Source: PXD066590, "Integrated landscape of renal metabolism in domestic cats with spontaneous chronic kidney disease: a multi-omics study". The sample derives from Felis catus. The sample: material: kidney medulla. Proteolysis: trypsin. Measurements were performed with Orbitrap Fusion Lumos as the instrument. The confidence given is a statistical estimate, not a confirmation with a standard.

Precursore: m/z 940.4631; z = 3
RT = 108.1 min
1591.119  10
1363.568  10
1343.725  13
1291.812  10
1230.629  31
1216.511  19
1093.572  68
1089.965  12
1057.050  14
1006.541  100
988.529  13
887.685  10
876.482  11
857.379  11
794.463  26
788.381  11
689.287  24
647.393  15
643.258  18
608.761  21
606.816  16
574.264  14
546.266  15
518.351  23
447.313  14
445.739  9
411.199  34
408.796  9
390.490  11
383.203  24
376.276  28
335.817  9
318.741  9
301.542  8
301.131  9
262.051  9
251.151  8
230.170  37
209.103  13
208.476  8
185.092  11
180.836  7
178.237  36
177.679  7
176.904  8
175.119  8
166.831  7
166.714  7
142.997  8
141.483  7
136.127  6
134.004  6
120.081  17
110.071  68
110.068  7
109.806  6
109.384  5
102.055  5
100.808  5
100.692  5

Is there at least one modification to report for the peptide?
Yes, the peptide is modified: a TMT 6/10/11-plex tag on K23.

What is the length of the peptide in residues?
23 amino acid residues.

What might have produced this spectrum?
- TTAHYDPATEEFILHSPDFEAAK[+229.1629] | 99%

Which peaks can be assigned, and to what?
102.06 -> immonium E, 110.07 -> immonium H, 120.08 -> immonium F, 185.09 -> b2-H2O, 209.10 -> int AH, 230.17 -> intact tag, 251.15 -> int LH, 301.13 -> int HY, 376.28 -> y1, 383.20 -> a4, 411.20 -> b4, 447.31 -> y2, 518.35 -> y3, 546.27 -> a5, 574.26 -> b5, 606.82 -> y9-H2O²⁺, 608.76 -> b11²⁺, 647.39 -> y4, 689.29 -> b6, 794.46 -> y5, 857.38 -> b8, 988.53 -> y7-H2O, 1006.54 -> y7, 1057.05 -> y17-H2O²⁺, 1093.57 -> y8, 1216.51 -> b11, 1230.63 -> y9, 1343.73 -> y10, 1363.57 -> b12

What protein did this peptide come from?
Acyl-coenzyme A oxidase (ACOX3, A0ABI7Z2U2), residues 172 to 194.

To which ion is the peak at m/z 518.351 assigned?
Ion y3 is the peak at m/z 518.351: the last 3 residues (AAK), charge 1+.